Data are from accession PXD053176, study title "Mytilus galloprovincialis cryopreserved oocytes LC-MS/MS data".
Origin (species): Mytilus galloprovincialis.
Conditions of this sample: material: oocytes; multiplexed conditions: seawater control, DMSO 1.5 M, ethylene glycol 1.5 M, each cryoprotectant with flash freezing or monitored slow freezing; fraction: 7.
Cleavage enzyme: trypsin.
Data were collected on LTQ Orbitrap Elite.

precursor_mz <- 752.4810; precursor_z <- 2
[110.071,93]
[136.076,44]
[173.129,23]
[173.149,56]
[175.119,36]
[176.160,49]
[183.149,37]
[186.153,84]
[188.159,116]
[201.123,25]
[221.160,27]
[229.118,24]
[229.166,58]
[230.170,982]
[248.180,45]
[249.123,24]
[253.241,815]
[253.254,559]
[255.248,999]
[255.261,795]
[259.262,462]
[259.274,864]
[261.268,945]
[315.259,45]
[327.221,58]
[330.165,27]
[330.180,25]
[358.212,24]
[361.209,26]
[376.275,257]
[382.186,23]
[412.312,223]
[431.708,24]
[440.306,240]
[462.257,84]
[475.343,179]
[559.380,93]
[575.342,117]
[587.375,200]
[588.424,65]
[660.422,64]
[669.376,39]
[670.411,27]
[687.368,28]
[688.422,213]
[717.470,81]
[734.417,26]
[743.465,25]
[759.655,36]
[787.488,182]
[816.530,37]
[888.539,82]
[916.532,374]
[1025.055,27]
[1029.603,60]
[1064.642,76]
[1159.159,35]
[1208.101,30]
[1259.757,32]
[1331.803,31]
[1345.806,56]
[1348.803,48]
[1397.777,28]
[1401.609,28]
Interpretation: [TMT6plex]-PLFTVEIVK[TMT6plex]
Estimated confidence: 99%
Modifications: a TMT 6/10/11-plex tag on the N-terminus and a TMT 6/10/11-plex tag on K9; Molecular formula: C67[13C]8H124N12[15N]2O17; Precursor error: -0.2 ppm; Share of listed intensity explained: 34%; Bond coverage: 8 of 8; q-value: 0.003; Protein: Reverse transcriptase domain-containing protein (MGAL_10B089913, A0A8B6BZ12); Location: 447-455; Organism: Mytilus galloprovincialis; Observed mass: 1502.947 Da
Peak labels: {"y1": 376.275, "y2": 475.343, "y3": 588.424, "y4": 717.470, "y5": 816.530, "y7": 1064.642, "b1": 327.221, "b2": 440.306, "b3": 587.375, "b4": 688.422, "b5": 787.488, "b6": 916.532, "b7": 1029.603, "b4-H2O": 670.411, "a2": 412.312, "a3": 559.380, "a4": 660.422, "a6": 888.539, "prec-H2O 2+": 743.465, "int(TVE)": 330.165, "whole tag": 230.170}